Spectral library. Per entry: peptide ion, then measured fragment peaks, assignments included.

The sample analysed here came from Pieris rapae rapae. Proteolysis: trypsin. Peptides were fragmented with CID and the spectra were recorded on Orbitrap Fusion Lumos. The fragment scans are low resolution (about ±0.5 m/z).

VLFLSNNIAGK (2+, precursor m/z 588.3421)
m=185.12 h=16 a2; m=204.09 h=11 y2; m=213.17 h=25 b2; m=214.14 h=4;
m=233.18 h=4; m=261.09 h=6; m=275.13 h=19 y3; m=276.18 h=3;
m=315.15 h=9; m=360.12 h=29 b3; m=361.21 h=3 b3 isotope; m=376.09 h=4;
m=388.17 h=4 y4; m=445.17 h=16 a4; m=473.27 h=25 b4; m=474.10 h=6 b4 isotope;
m=482.34 h=100 y9++; m=488.74 h=18; m=502.34 h=7 y5; m=509.01 h=4;
m=519.63 h=4; m=537.78 h=4; m=538.84 h=13 y10++; m=540.02 h=3;
m=542.32 h=5 b5-H2O; m=546.27 h=5; m=551.56 h=4; m=553.52 h=3;
m=556.35 h=3; m=557.52 h=4; m=560.26 h=10 b5; m=561.14 h=4 b5 isotope;
m=562.43 h=9; m=566.11 h=4; m=567.77 h=6; m=568.98 h=4;
m=569.87 h=19; m=570.91 h=22; m=572.17 h=6; m=575.91 h=7;
m=578.47 h=12; m=579.42 h=37 precursor-H2O++; m=580.16 h=8; m=581.76 h=4;
m=616.26 h=23 y6; m=674.11 h=5; m=703.29 h=83 y7; m=704.27 h=29 y7 isotope;
m=726.29 h=3; m=769.86 h=3; m=776.22 h=4; m=801.33 h=9;
m=816.39 h=44 y8; m=817.35 h=14 y8 isotope; m=885.46 h=3; m=901.40 h=17 b8;
m=902.41 h=6 b8 isotope; m=955.38 h=14 b9-NH3; m=956.40 h=5 b9-NH3 isotope; m=963.44 h=89 y9;
m=964.39 h=41 y9 isotope; m=965.38 h=6; m=972.42 h=25 b9; m=973.44 h=15 b9 isotope
Assignment confidence: confident

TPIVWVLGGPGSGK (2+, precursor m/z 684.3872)
m=340.96 h=37; m=355.11 h=30; m=365.03 h=16; m=411.17 h=19 b4;
m=429.00 h=68; m=445.08 h=20 y5; m=467.90 h=14; m=484.57 h=15;
m=492.56 h=18; m=502.20 h=38 y6; m=550.27 h=13; m=559.17 h=100 y7;
m=560.13 h=14 y7 isotope; m=569.01 h=13; m=573.39 h=19; m=579.22 h=27 b5-H2O;
m=580.29 h=18; m=588.17 h=20; m=594.18 h=14; m=595.21 h=23;
m=597.46 h=19; m=607.29 h=24; m=611.50 h=15; m=617.97 h=20;
m=627.98 h=14; m=631.52 h=20; m=633.57 h=22; m=634.38 h=24;
m=639.13 h=34; m=639.87 h=21; m=645.81 h=23; m=648.23 h=14;
m=648.99 h=64; m=650.10 h=18; m=651.98 h=22; m=652.66 h=13;
m=658.07 h=15; m=661.35 h=19; m=663.96 h=71; m=665.99 h=92;
m=667.26 h=61; m=668.48 h=41; m=669.43 h=13; m=670.33 h=19;
m=672.41 h=71 y8; m=673.45 h=32 y8 isotope; m=675.00 h=77 precursor-H2O++; m=676.02 h=52;
m=708.11 h=21; m=771.27 h=40 y9; m=772.16 h=27; m=791.34 h=16 b7-H2O;
m=796.79 h=17; m=809.31 h=44 b7; m=810.51 h=25 b7 isotope; m=830.96 h=15;
m=839.76 h=15; m=855.97 h=14; m=860.79 h=16; m=868.41 h=22;
m=957.40 h=88 y10; m=958.47 h=26 y10 isotope; m=1056.52 h=32 y11; m=1057.44 h=27 y11 isotope
Assignment confidence: confident

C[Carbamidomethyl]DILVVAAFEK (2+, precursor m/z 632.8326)
m=276.07 h=38 y2; m=361.06 h=12 a3; m=389.06 h=58 b3; m=423.17 h=28 y3;
m=474.25 h=11 a4; m=494.20 h=24 y4; m=502.14 h=40 b4; m=503.16 h=22;
m=515.33 h=13; m=530.63 h=12; m=532.31 h=15; m=536.95 h=11;
m=540.60 h=12; m=541.73 h=21; m=545.98 h=13; m=556.24 h=15;
m=559.97 h=64; m=560.74 h=17; m=565.12 h=27 y5; m=565.97 h=14;
m=569.17 h=12; m=573.20 h=21 a5; m=581.76 h=16; m=583.40 h=17;
m=589.54 h=32; m=593.33 h=16; m=597.07 h=37; m=598.04 h=18;
m=600.52 h=13; m=601.22 h=76 b5; m=601.95 h=24; m=605.77 h=22;
m=606.67 h=29; m=607.84 h=11; m=609.77 h=12; m=611.95 h=19;
m=612.91 h=38; m=614.33 h=58; m=614.97 h=40; m=616.13 h=13;
m=619.76 h=14; m=620.89 h=36; m=623.41 h=48 precursor-H2O++; m=624.27 h=16;
m=664.25 h=73 y6; m=665.26 h=36 y6 isotope; m=694.83 h=24; m=700.26 h=20 b6;
m=701.09 h=14; m=707.39 h=11; m=708.32 h=20; m=756.47 h=11;
m=763.28 h=76 y7; m=764.38 h=34 y7 isotope; m=771.32 h=15 b7; m=815.56 h=19;
m=839.78 h=19; m=842.49 h=13 b8; m=876.46 h=100 y8; m=877.38 h=37 y8 isotope;
m=880.18 h=16; m=989.50 h=41 y9; m=990.33 h=17 y9 isotope; m=1063.50 h=22
Assignment confidence: confident

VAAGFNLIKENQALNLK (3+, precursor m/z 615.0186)
m=242.09 h=1; m=400.93 h=1; m=468.37 h=1; m=487.21 h=2;
m=502.52 h=3; m=520.92 h=1; m=527.46 h=2; m=529.39 h=2 y9++;
m=536.84 h=2; m=552.32 h=2; m=553.04 h=2; m=558.56 h=13 y15+++ or y5;
m=559.64 h=4; m=562.24 h=3; m=576.93 h=1; m=580.00 h=5;
m=582.02 h=2; m=584.30 h=8; m=585.03 h=2; m=585.94 h=5 y10++;
m=588.77 h=100; m=589.37 h=54; m=590.50 h=2; m=591.84 h=2;
m=596.98 h=4; m=597.88 h=3; m=603.03 h=2; m=603.87 h=2;
m=605.46 h=2; m=607.42 h=1; m=608.97 h=1; m=634.98 h=1;
m=642.89 h=4; m=670.71 h=3; m=673.31 h=1; m=679.26 h=2;
m=699.61 h=5 y12++; m=700.31 h=2; m=705.58 h=2; m=717.52 h=5;
m=735.39 h=2; m=752.45 h=1; m=772.96 h=3 y13++; m=774.04 h=1;
m=791.33 h=1; m=801.60 h=13 y14++; m=802.43 h=4; m=828.34 h=3;
m=828.99 h=3; m=829.88 h=1; m=837.10 h=58 y15++; m=838.10 h=11;
m=848.77 h=1; m=864.02 h=2; m=872.57 h=6 y16++; m=873.57 h=5
Assignment confidence: confident